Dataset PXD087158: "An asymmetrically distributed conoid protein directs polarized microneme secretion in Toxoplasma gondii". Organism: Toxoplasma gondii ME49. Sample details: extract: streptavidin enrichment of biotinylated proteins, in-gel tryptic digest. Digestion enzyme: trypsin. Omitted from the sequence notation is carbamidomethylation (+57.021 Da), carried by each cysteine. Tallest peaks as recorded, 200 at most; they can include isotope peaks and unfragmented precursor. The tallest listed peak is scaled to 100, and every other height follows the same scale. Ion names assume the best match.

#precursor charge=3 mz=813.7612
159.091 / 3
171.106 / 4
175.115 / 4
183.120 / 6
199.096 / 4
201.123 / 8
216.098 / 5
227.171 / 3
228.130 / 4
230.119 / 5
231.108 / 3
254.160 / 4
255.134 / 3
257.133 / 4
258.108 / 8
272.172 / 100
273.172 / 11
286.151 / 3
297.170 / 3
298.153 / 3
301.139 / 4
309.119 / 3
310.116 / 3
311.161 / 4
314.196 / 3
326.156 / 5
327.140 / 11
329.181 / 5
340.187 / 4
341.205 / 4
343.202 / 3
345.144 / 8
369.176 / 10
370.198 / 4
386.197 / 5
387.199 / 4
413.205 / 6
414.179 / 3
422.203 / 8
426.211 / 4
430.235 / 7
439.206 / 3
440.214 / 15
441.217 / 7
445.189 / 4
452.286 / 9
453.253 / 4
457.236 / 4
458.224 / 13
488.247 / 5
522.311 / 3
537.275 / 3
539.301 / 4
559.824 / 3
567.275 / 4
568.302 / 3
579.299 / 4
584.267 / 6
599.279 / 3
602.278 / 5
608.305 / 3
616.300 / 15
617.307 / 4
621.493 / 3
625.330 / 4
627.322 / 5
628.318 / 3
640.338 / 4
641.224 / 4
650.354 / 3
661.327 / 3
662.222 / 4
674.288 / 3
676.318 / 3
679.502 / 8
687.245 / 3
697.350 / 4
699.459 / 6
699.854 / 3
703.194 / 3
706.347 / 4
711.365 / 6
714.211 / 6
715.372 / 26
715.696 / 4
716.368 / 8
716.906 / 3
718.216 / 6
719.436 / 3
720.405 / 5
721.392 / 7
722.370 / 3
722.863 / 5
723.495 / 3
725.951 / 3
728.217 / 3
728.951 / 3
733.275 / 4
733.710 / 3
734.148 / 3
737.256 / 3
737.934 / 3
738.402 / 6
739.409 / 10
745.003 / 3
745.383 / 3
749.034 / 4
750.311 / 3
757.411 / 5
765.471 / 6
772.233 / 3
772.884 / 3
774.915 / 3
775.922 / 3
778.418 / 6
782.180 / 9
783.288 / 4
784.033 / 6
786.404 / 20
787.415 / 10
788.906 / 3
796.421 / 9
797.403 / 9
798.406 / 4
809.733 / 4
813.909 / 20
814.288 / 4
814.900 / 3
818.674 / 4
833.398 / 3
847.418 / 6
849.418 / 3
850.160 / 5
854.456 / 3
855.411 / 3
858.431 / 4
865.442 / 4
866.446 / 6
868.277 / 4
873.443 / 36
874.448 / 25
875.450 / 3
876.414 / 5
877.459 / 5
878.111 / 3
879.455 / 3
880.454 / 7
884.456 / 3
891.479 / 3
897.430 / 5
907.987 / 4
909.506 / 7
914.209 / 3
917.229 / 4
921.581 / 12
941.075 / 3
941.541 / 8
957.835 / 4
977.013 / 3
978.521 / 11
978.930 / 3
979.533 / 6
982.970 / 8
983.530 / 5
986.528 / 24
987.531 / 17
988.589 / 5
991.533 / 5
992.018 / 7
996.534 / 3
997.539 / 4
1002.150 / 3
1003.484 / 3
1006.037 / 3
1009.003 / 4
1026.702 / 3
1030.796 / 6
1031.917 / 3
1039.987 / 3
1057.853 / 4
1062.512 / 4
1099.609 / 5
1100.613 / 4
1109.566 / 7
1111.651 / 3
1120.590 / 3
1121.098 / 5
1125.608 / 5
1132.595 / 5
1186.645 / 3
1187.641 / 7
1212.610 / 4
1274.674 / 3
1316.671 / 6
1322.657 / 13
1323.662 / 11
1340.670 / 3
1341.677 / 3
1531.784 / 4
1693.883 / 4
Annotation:
272.172 y2 +PR
488.247 y4 +TD
616.300 y5 +Q
715.372 y6 +V
786.404 y7 +A
873.443 y8 +S
986.528 y9 +L
1099.609 y10 +I
1186.645 y11 +S
722.370 y13++ +QE
991.533 y19++
258.108 b3 +Q(deam)GA
345.144 b4 +S
458.224 b5 +L
739.409 b8 +PAL
796.421 b9 +G
909.506 b10 +L
996.534 b11 +S
1340.670 b14 +QES
254.160 y2-H2O
599.279 y5-NH3
440.214 b5-H2O
537.275 b6-H2O
608.305 b7-H2O
721.392 b8-H2O
778.418 b9-H2O
978.521 b11-H2O
1322.657 b14-H2O
201.123 internal-SL
216.098 internal-SQ
329.181 internal-LSQ
452.286 internal-PALGL
441.217 b5-H2O iso1
617.307 y5 iso1
874.448 y8 iso1
875.450 y8 iso2
979.533 b11-H2O iso1
987.531 y9 iso1
1100.613 y10 iso1
1323.662 b14-H2O iso1
1341.677 b14 iso1
Matches: {"Q(deam)GASLPALGLSQESILSAVQTDPR": "firm"}
Modifications: deamidation on Q1
Precursor error: -1.4 ppm
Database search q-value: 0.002
Protein: pyruvate carboxylase (TGME49_284190, S8F846)
Residues: 525-548
Measured neutral mass: 2438.262 Da